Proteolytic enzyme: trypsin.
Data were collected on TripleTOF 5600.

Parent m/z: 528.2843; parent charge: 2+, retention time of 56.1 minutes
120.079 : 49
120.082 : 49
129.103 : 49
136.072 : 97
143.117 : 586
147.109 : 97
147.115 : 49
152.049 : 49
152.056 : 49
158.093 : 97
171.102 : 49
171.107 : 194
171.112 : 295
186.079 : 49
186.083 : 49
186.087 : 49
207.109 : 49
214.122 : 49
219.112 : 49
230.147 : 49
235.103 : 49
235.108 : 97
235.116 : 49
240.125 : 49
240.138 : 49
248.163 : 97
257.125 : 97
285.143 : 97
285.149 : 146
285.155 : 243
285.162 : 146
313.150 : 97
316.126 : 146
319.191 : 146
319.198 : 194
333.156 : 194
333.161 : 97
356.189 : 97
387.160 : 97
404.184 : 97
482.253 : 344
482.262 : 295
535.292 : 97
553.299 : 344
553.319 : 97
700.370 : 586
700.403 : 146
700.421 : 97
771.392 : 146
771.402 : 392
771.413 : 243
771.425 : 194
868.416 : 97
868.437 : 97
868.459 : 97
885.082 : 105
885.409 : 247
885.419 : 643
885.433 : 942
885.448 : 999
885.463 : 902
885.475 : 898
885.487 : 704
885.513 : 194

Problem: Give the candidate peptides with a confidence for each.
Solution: AVNAFAYATK
Assignment confidence: firm, 99%
Other candidates: none

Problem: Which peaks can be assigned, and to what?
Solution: 120.082 is imm(F) | 129.103 is y1-H2O | 143.117 is a2 | 147.115 is y1 | 171.112 is b2 | 230.147 is y2-H2O | 248.163 is y2 | 285.155 is b3 | 319.198 is y3 | 333.156 is int. NAF | 356.189 is b4 | 482.262 is y4 | 535.292 is y5-H2O | 553.299 is y5 | 700.370 is y6 | 771.402 is y7 | 868.416 is y8-NH3 | 885.448 is y8

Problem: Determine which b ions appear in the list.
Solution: b2, b3 and b4.

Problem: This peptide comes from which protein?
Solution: Chlorophyll a-b binding protein, chloroplastic (cabII-2, Q9AXF6), residues 235 to 244; it is shared, with other genes numbering 1.

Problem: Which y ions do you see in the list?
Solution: y1, y2, y3, y4, y5, y6, y7 and y8.